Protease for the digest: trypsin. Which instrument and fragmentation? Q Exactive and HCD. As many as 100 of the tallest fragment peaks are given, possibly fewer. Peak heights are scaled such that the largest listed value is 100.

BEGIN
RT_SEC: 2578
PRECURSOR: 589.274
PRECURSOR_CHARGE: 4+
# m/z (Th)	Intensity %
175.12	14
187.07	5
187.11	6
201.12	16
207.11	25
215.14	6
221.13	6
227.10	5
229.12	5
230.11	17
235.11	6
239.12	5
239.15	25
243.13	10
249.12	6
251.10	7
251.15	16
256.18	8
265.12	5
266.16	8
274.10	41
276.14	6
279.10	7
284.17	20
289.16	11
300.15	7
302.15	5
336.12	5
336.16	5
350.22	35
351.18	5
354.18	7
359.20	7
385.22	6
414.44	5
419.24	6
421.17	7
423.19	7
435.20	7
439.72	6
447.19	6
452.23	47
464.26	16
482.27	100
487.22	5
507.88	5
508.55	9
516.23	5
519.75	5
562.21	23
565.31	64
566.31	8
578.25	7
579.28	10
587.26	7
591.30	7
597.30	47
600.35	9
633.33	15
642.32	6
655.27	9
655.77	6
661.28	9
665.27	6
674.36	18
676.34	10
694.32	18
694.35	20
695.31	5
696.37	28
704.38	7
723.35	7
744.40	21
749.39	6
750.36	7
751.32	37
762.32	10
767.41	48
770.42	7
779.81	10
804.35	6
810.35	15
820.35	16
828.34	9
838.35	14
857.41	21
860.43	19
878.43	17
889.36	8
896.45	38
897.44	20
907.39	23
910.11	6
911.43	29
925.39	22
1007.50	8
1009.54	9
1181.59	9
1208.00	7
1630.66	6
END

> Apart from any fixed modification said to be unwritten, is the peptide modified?
Yes. The peptide carries the following: carbamidomethylation on C4.

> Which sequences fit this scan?
VRYC(+57.02)DGSSFTGDIEAVDPTHK (99%)

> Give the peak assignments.
b2-NH3 (239.15), b2 (256.18), y2-H2O (266.16), TGD internal (274.10), y2 (284.17), y3 (385.22), b3 (419.24), FTGD internal (421.17), y8-H2O(2+) (439.72), y4-H2O (464.26), y4 (482.27), b10-H2O(2+) (578.25), b4 (579.28), b10(2+) (587.26), y11(2+) (591.30), y5 (597.30), y6 (696.37), y7-H2O (749.39), y14-NH3(2+) (750.36), b6 (751.32), y7 (767.41), b7-H2O (820.35), b7 (838.35), y8-H2O (878.43), y8 (896.45), b8-H2O (907.39), b8 (925.39), y9 (1009.54), y11 (1181.59)
Likely co-fragmented peptide: IHVPEGYDYELYNR (3+), giving y1 (175.12), b2 (251.15), y2 (289.16), b3 (350.22), y3 (452.23), y4 (565.31), y5 (694.35), y6 (857.41), b8 (911.43)